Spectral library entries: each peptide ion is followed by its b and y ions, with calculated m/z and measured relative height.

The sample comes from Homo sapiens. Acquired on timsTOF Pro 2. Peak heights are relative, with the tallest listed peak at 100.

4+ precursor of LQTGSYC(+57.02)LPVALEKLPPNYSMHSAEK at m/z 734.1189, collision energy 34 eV
343.198 25 b3
434.225 58 y4
487.251 30 b5
571.283 35 y5
582.261 45 y10++
630.788 70 y11++
650.314 35 b6
687.330 66 y12++
702.324 57 y6
751.377 42 y13++
789.356 24 y7
810.345 35 b7
815.898 98 y14++
907.959 46 y16++
952.419 24 y8
957.493 37 y17++
1006.019 96 y18++
1062.562 100 y19++
1073.056 33 b19++
1116.572 20 b20++
1142.577 34 y20++
1163.515 21 y10
1224.109 15 y21++
1260.568 48 y11
1373.652 13 y12

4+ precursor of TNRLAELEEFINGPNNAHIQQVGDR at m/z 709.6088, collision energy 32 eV
290.146 26 y2
347.167 24 y3
446.236 27 y4
464.248 34 b8++
485.283 32 b4
528.770 43 b9++
556.320 33 b5
569.292 37 y10++
574.294 37 y5
602.304 40 b10++
658.846 37 b11++
674.839 100 y12++
685.363 37 b6
702.353 31 y6
703.350 54 y13++
715.867 31 b12++
744.378 34 b13++
760.372 71 y14++
798.447 57 b7
815.437 29 y7
816.914 30 y15++
890.448 32 y16++
927.489 31 b8
952.496 20 y8
954.969 3 y17++
1010.995 31 b18++
1023.533 34 y9
1056.532 29 b9
1137.576 14 y10
1140.554 16 y20++
1203.600 19 b10
1316.684 10 b11

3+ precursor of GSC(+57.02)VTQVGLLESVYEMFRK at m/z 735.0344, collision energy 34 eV
303.214 26 y2
305.091 21 b3
404.160 19 b4
437.218 14 y6++
450.282 23 y3
505.208 13 b5
530.268 27 y8++
581.323 31 y4
594.790 22 y9++
633.266 16 b6
651.332 22 y10++
707.874 20 y11++
710.365 15 y5
732.334 20 b7
736.384 77 y12++
785.919 53 y13++
789.356 6 b8
849.948 33 y14++
873.429 34 y6
900.472 100 y15++
902.440 15 b9
950.006 17 y16++
972.497 21 y7
1028.995 10 b18++
1030.021 20 y17++
1059.529 50 y8
1144.567 6 b11
1188.572 28 y9
1301.656 17 y10
1414.740 6 y11
1471.761 9 y12

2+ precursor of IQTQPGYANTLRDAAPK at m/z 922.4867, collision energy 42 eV
242.150 100 b2
244.166 34 y2
315.203 69 y3
343.198 64 b3
386.240 27 y4
471.256 30 b4
501.267 40 y5
625.330 21 b6
657.368 48 y6
770.452 51 y7
788.394 27 b7
859.431 22 b8
973.474 27 b9
985.543 32 y9
1056.580 66 y10
1219.643 5 y11
1276.664 32 y12
1373.717 73 y13
1458.734 31 b13
1501.776 12 y14
1529.771 17 b14
1600.808 6 b15
1602.823 38 y15

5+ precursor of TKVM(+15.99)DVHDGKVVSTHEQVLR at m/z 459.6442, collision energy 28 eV
329.218 24 b3
387.271 65 y3
391.219 86 y6++
441.743 45 y7++
485.259 100 y8++
515.330 46 y4
534.793 48 y9++
584.328 41 y10++
591.281 21 b5
644.373 27 y5
781.432 28 y6
882.479 44 y7
969.511 16 y8
1068.580 40 y9
1167.648 37 y10

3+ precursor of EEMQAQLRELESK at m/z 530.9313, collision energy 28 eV
363.187 54 y3
381.211 26 y6++
390.133 32 b3
501.783 68 y8++
537.301 100 y9++
601.330 35 y10++
605.314 38 y5
666.851 56 y11++
731.372 14 y12++
1073.595 23 y9
1201.654 22 y10
1228.599 19 b10

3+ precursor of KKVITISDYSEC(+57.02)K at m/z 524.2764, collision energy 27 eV
307.143 27 y2
356.266 89 b3
469.350 51 b4
523.218 61 y4
570.397 76 b5
686.281 62 y5
801.308 52 y6
885.540 27 b8
888.340 100 y7